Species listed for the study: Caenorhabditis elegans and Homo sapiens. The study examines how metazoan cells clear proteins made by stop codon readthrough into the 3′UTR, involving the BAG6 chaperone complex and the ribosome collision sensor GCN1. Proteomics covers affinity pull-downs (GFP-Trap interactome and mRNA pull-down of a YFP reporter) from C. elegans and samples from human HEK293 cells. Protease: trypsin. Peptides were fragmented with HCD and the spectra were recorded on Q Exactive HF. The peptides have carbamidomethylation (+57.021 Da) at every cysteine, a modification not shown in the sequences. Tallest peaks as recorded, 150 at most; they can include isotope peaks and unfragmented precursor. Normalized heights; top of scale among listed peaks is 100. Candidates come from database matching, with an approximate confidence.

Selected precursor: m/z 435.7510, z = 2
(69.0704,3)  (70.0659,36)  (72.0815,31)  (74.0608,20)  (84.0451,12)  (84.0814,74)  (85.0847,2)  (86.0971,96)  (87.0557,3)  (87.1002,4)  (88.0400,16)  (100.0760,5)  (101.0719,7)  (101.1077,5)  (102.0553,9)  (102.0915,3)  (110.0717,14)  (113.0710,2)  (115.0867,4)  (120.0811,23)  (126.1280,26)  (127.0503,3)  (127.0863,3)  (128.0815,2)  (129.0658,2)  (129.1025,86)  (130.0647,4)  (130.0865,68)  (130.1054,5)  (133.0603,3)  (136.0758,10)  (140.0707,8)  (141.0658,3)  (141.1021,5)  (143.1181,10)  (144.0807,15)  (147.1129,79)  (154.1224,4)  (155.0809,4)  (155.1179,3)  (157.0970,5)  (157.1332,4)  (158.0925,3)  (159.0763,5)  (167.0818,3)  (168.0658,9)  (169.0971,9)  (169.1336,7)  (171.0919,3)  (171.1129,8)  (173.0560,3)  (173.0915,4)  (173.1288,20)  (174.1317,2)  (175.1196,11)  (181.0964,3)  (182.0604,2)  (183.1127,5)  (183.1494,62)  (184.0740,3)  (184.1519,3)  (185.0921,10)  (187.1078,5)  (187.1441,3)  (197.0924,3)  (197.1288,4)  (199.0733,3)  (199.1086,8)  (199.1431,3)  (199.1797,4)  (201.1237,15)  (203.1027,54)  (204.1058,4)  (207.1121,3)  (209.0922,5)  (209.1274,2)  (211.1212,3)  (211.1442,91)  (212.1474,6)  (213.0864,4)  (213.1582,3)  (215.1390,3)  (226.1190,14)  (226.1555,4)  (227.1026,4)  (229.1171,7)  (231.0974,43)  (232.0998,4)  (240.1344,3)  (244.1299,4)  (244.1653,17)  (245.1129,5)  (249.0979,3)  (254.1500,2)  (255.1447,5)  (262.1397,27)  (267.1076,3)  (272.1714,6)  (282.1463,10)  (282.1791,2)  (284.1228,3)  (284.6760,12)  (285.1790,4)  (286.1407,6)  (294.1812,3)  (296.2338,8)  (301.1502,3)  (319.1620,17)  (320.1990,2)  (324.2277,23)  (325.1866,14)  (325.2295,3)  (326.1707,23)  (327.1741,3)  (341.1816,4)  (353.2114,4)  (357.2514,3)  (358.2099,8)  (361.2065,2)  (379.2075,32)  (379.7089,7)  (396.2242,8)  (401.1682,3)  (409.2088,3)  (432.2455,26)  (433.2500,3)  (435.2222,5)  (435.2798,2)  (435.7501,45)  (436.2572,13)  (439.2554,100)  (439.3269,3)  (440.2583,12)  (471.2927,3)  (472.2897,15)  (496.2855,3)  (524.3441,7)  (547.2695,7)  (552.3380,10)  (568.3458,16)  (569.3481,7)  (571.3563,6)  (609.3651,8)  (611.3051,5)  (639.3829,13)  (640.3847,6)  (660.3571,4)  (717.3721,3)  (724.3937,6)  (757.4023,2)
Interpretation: IPVEAVDK [probable]
Molecular formula: C39H67N9O13
Calculated monoisotopic mass: 869.4858 Da
Matched intensity: 58%
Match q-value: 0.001
Precursor neutral mass: 869.487 Da
Fragment ions:
| m/z | ion |
|---|---|
| 70.07 | imm P |
| 72.08 | imm V |
| 84.05 | imm E-H2O |
| 84.08 | imm K-NH3 |
| 85.08 | imm K-NH3 M+1 |
| 86.10 | imm L/I |
| 87.10 | imm L/I M+1 |
| 88.04 | imm D |
| 101.11 | imm K |
| 102.06 | imm E |
| 129.10 | y1-H2O |
| 130.09 | y1-NH3 |
| 130.11 | y1-H2O M+1 |
| 143.12 | internal AV-CO |
| 147.11 | y1 |
| 169.13 | internal PV-CO |
| 171.11 | internal AV |
| 183.15 | a2 |
| 184.15 | a2 M+1 |
| 197.13 | internal PV |
| 201.12 | internal VE-CO |
| 211.14 | b2 |
| 212.15 | b2 M+1 |
| 229.12 | internal VE |
| 244.13 | y2-H2O |
| 245.11 | y2-NH3 |
| 262.14 | y2 |
| 286.14 | internal AVD |
| 326.17 | internal PVE |
| 327.17 | internal PVE M+1 |
| 361.21 | y3 |
| 379.21 | y7^2 |
| 379.71 | y7^2 M+1 |
| 432.25 | y4 |
| 433.25 | y4 M+1 |
| 435.75 | p^2 |
| 439.26 | b4 |
| 440.26 | b4 M+1 |
| 609.37 | b6 |
| 611.31 | internal PVEAVD |
| 660.36 | y6 |
| 724.39 | b7 |
| 757.40 | y7 |